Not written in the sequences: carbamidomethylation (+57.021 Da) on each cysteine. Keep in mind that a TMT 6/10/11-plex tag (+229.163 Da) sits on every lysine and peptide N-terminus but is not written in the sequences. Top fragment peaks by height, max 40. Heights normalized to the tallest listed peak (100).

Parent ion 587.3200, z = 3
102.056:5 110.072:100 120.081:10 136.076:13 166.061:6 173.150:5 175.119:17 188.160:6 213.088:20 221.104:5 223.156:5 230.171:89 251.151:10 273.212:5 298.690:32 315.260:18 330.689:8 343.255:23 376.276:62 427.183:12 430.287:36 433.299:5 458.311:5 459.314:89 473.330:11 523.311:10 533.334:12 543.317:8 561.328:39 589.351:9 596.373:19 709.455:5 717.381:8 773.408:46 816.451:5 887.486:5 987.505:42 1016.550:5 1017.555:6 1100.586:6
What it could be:
* ISMPDVDLHM(+15.99)K | fairly high, 90%
Modified residues: oxidation on M10
Formula: C71[13C]8H132N16[15N]2O22S2
Theoretical neutral mass: 1758.9414 Da
Error: -1.8 ppm
Explained intensity: 84%
Backbone bonds with an ion: 8 of 10
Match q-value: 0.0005
From protein: AHNAK nucleoprotein (Ahnak, E9Q616)
Protein's organism: Mus musculus
Neutral mass: 1758.938 Da
Order not shown by the fragments: P4-D5, V6-D7
Assigned peaks: {"110.072": "H immonium", "459.314": "y2-CH4SO", "230.171": "intact tag", "376.276": "y1", "773.408": "b5", "987.505": "b7", "561.328": "b3", "430.287": "b2", "298.690": "y3-CH4SO²⁺", "343.255": "b1", "213.088": "internal-PD", "596.373": "y3-CH4SO", "315.260": "a1", "533.334": "a3", "427.183": "internal-PDVD", "251.151": "internal-LH", "523.311": "y2", "330.689": "y3²⁺", "543.317": "b3-H2O", "1100.586": "b8", "223.156": "internal-LH-CO", "709.455": "y4-CH4SO"}
Apparently also in the isolation window: IQDMVAIR, 2+, precursor 587.85. Ions: y1 175.119, y4 458.311, y5 589.351, b4 717.381, b5 816.451, b6 887.486

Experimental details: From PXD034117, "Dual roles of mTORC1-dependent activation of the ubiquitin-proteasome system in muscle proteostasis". In terms of species, the sample is from Mus musculus. Conditions of this sample: material: skeletal muscle. Digestion protease: trypsin. Acquisition instrument: Q Exactive HF.